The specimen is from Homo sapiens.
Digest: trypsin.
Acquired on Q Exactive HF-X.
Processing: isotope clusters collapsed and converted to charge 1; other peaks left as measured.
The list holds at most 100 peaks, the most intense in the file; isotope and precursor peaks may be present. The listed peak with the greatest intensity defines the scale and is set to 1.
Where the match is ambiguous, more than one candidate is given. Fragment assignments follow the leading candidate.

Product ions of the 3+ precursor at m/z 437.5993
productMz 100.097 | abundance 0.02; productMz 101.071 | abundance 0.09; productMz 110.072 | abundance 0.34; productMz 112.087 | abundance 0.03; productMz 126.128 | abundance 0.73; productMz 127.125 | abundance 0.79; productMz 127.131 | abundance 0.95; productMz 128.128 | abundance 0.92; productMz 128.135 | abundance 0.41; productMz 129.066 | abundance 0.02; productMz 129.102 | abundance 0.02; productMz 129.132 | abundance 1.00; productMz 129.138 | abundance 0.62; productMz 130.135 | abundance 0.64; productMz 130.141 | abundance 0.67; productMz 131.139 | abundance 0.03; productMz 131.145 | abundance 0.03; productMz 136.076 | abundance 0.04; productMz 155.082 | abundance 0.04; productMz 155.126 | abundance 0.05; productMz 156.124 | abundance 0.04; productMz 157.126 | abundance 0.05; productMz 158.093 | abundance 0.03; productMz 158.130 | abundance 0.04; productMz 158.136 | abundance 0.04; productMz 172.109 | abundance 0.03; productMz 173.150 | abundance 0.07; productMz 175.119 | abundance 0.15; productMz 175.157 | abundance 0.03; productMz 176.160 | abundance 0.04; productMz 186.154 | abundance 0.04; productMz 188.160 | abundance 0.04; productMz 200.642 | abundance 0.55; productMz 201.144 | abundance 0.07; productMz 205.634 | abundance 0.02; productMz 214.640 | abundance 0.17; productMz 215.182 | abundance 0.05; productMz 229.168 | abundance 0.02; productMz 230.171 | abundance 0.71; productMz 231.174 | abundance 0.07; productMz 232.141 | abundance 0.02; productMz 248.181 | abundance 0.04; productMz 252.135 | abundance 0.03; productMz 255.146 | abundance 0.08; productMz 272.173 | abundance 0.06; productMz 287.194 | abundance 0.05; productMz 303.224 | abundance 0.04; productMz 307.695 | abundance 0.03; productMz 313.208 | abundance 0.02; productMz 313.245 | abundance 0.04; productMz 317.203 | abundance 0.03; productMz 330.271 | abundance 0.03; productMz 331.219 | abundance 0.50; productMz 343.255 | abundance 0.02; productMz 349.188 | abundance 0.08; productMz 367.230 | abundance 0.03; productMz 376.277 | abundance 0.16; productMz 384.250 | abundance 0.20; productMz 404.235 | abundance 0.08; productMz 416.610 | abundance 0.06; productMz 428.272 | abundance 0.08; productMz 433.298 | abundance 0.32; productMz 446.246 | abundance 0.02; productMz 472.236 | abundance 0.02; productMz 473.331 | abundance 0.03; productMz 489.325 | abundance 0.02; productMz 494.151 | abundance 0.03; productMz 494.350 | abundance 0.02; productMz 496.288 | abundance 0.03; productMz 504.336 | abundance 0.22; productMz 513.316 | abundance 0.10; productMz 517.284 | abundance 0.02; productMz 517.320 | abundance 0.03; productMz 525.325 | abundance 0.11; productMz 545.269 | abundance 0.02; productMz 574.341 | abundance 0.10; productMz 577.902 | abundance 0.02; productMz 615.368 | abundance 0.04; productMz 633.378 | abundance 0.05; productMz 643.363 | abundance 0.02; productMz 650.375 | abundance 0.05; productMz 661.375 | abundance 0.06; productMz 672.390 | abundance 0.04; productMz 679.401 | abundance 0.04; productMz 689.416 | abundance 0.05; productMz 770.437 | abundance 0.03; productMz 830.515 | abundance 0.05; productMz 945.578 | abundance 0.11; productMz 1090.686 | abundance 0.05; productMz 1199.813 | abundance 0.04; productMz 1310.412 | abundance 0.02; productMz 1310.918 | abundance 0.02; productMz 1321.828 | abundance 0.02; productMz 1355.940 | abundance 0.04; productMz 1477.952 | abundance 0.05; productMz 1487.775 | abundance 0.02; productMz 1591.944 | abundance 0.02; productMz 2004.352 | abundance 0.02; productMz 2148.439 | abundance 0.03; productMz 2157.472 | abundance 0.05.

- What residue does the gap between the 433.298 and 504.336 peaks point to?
  Gap 71.038: alanine (A), residue mass 71.037.

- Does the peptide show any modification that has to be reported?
  Yes, record a TMT 6/10/11-plex tag on the N-terminus and a TMT 6/10/11-plex tag on K9.

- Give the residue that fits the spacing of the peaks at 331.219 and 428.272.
  Here the gap is 97.053, a match for proline (P) with its residue mass of 97.053.

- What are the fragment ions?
  376.277 (y(1)) | 433.298 (y(2)) | 504.336 (y(3)) | 689.416 (y(5)) | 331.219 (b(1)) | 428.272 (b(2)) | 525.325 (b(3)) | 679.401 (b(5)) | 615.368 (y(4)-NH3) | 672.390 (y(5)-NH3) | 303.224 (a(1)) | 252.135 (internal PPG) | 349.188 (internal PPPG) | 101.071 (immonium Q) | 230.171 (intact tag) | 126.128 (reporter ion) | 127.125 (reporter ion) | 127.131 (reporter ion) | 128.128 (reporter ion) | 128.135 (reporter ion) | 129.132 (reporter ion) | 129.138 (reporter ion) | 130.135 (reporter ion) | 130.141 (reporter ion) | 131.139 (reporter ion) | 131.145 (reporter ion) | 231.174 (intact tag M+1)

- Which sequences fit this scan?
  [+229.1629]-TPPPGQAGK[+229.1629] (confidence 0.99)

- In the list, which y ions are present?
  y1, y2, y3 and y5.

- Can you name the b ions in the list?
  b1, b2, b3 and b5.